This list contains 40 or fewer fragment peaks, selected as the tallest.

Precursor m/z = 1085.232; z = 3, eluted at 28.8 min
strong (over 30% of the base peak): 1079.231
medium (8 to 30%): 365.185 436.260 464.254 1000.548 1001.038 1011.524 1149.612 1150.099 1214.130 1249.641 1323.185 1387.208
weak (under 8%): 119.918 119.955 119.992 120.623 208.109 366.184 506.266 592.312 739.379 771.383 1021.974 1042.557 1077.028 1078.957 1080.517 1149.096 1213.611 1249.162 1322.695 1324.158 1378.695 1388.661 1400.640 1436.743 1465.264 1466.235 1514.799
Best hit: unknown
Precursor neutral mass: 3252.674 Da

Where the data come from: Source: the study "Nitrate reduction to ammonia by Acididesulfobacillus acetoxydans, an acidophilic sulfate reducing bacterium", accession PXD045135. The sample analysed here came from Acididesulfobacillus acetoxydans. Sample conditions: strain: DSM 29876; material: cells; medium: anoxic basal medium with glycerol and yeast extract; time: mid-exponential phase; treatment: sulfate as electron acceptor (20 mM sulfate). The proteins were cleaved with trypsin. Acquired on Orbitrap Exploris 480 with HCD.